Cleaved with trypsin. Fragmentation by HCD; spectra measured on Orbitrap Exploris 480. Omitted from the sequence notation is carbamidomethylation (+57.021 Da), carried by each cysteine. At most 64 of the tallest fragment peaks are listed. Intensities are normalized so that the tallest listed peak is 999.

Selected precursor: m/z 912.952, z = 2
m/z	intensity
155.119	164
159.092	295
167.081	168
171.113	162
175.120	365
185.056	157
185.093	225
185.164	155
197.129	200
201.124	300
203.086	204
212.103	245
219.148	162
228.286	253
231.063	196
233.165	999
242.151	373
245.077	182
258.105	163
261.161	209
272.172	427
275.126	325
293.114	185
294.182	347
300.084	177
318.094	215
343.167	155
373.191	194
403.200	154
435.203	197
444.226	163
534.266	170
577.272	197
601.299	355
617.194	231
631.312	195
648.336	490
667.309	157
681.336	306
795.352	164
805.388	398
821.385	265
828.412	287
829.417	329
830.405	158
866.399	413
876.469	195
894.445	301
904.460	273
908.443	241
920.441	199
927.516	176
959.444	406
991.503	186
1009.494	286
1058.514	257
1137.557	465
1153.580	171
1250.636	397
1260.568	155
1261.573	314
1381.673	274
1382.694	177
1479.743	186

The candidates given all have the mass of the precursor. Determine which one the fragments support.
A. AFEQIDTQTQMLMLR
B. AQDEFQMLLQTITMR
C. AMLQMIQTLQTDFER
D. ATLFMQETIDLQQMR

The answer is C.

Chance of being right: 99%
Peaks accounted for: 1137.557 [y9], 1250.636 [y10], 175.120 [y1], 1009.494 [y8], 1381.673 [y11], 908.443 [y7], 203.086 [b2], 991.503 [y8-H2O], 795.352 [y6], 444.226 [b4], 667.309 [y5]